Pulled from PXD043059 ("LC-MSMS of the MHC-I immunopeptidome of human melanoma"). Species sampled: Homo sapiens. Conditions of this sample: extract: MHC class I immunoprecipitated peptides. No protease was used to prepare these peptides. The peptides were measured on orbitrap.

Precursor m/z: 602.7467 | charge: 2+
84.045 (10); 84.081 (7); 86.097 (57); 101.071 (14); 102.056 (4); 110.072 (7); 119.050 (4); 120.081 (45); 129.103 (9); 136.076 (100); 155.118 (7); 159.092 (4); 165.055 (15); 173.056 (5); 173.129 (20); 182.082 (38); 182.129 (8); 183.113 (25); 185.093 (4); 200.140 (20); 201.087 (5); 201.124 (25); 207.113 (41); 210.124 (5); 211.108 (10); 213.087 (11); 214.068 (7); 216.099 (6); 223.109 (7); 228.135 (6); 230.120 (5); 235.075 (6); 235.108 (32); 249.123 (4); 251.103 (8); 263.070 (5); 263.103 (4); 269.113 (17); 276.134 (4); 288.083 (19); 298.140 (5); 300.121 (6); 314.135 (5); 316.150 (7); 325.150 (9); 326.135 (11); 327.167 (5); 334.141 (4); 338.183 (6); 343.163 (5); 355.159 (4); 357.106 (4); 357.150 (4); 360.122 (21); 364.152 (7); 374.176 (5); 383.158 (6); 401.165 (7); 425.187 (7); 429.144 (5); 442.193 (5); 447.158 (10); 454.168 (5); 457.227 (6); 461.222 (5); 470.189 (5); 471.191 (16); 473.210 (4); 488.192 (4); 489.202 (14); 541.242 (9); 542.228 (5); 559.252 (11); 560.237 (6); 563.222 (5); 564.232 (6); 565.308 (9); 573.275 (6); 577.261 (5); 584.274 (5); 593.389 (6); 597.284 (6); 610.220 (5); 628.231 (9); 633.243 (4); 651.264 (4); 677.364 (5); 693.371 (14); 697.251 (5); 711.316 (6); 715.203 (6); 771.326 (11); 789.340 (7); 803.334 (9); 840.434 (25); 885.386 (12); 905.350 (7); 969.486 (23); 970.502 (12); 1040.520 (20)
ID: QVDFSPDM[Oxidation]SY
Match probability: 0.99
Alternative assignments: none
Mods: oxidation on M8 | Elemental formula: C52H73N11O20S | Intensity explained: 37% | Bond coverage: 6 of 9 | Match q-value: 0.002 | Protein match: Pre-mRNA-processing factor 17 (CDC40, O60508) | Residues: 513-522 | Species: Homo sapiens | Neutral mass: 1203.479 Da
Annotation: imm Y 136.076, imm F 120.081, y1 182.082, internal PDM[Oxidation] 360.122, a2 200.140, y2 269.113, a1 101.071, b5-H2O 559.252, b3-NH3 326.135, b7-H2O 771.326, internal SPDM[Oxidation] 447.158, imm Q-NH3 84.045, b2-NH3 211.108, b3-H2O 325.150, y5 628.231, y2-H2O 251.103, b7 789.340, b2 228.135, internal SPD 300.121, y5-CH4SO 564.232, b5-NH3 560.237, b5 577.261, y5-H2O 610.220, b2-H2O 210.124, y6-H2O 697.251, b3 343.163, y6-CH4SO 651.264, b4-NH3 473.210
Likely also present: YAEFQNIRY (2+, m/z 602.30): b2 235.108, y2 338.183, b3 364.152, y4 565.308, y5 693.371, y6 840.434, y7 969.486, y8 1040.520